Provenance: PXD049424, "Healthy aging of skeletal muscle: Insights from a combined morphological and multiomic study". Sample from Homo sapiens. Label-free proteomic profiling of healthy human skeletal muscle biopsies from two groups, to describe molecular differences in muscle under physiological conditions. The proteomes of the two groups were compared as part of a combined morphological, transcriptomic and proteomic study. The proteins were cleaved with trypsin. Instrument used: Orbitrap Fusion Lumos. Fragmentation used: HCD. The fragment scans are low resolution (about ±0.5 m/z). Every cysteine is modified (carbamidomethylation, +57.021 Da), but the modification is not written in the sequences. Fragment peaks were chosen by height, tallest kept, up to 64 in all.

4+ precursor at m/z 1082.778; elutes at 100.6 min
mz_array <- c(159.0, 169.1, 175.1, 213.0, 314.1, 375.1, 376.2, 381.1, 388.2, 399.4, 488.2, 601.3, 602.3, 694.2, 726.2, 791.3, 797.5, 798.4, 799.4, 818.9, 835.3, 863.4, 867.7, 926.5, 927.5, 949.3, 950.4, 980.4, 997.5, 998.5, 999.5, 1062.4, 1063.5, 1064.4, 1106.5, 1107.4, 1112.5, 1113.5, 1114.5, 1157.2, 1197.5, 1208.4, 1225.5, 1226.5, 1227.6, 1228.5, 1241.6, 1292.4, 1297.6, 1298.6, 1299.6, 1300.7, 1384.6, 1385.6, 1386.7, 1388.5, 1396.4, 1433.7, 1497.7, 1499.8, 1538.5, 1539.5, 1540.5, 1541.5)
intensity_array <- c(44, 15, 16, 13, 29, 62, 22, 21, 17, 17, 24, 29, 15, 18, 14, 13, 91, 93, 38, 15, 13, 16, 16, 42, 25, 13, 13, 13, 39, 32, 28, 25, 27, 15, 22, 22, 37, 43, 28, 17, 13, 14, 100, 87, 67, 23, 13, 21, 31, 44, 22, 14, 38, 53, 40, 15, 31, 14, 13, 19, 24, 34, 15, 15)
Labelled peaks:
ion	m/z
b10	1225.5
y7	797.5
b10+i	1226.5
y3	375.1
immonium W	159.0
y8	926.5
y9	997.5
y13	1384.6
y10	1112.5
y12	1297.6
y5	601.3
b3-NH3	314.1
b9	1062.4
y8+i	927.5
b13	1538.5
y4	488.2
y3+i	376.2
y7(2+)	399.4
y1	175.1
y5+i	602.3
b10-NH3	1208.4
a10	1197.5
b8	949.3
y14	1497.7
Peptide: KSDLFQDDLYPDTPGPEPALEADEWLSGQDAEPVLISLR via the M+1 peak (40%); KSDLFQ(deam)DDLYPDTPGPEPALEADEWLSGQDAEPVLISLR (35%); KSDLFQDDLYPDTPGPEPALEADEWLSGQ(deam)DAEPVLISLR (5%)
Source protein: Coronin-6 (CORO6, Q6QEF8)
Taxon: Homo sapiens
Observed mass: 4327.083 Da (M+1 peak)